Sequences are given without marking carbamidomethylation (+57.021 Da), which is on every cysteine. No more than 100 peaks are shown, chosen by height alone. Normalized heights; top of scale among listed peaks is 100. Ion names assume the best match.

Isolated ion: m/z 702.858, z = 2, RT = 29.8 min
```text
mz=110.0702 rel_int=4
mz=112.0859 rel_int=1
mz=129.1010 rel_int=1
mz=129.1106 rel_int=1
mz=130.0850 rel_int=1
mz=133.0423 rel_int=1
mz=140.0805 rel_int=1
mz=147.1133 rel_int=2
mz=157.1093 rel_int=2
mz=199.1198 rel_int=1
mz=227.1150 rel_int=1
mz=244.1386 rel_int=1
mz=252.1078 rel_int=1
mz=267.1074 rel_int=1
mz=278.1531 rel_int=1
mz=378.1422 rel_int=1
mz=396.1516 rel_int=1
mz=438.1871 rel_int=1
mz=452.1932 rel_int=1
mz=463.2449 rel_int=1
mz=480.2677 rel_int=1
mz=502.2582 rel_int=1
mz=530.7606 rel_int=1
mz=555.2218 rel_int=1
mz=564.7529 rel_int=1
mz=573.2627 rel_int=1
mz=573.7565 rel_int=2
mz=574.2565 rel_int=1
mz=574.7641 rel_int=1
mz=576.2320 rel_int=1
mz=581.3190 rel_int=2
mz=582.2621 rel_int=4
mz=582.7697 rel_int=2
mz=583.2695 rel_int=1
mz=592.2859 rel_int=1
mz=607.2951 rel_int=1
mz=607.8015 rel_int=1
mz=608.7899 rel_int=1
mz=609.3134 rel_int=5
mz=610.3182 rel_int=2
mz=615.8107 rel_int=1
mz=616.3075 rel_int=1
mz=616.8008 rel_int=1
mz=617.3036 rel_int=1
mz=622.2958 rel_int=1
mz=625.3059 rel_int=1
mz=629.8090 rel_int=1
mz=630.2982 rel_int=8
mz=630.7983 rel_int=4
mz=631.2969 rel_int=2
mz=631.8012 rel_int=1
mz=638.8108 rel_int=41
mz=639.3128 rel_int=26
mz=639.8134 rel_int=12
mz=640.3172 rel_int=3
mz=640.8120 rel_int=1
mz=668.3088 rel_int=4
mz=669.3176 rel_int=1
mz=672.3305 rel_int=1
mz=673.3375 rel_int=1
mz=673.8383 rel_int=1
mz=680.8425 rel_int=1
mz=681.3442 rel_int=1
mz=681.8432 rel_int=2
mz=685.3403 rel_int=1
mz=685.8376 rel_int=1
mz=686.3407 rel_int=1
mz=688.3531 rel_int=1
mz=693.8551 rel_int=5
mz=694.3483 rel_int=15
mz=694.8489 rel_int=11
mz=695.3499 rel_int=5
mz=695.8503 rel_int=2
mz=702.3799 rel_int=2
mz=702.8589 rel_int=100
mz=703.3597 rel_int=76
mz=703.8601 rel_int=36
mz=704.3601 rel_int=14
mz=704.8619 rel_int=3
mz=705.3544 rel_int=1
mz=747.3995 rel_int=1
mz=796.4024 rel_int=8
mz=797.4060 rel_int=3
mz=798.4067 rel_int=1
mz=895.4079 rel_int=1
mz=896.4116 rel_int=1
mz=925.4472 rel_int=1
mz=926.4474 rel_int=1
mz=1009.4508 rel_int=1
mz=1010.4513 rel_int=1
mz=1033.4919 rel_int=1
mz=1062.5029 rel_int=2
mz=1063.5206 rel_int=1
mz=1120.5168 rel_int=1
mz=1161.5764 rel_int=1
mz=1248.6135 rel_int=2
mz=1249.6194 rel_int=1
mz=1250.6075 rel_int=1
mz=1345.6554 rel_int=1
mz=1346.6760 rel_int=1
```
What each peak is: no ion series assigned
Peptide: no confident match

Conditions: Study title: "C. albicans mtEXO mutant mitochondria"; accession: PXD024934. Sampled organism(s): Candida albicans. Experimental condition: material: isolated mitochondria; extract: FASP trypsin digest. The digestion used trypsin. Instrument used: LTQ Orbitrap Elite. Fragmentation used: HCD.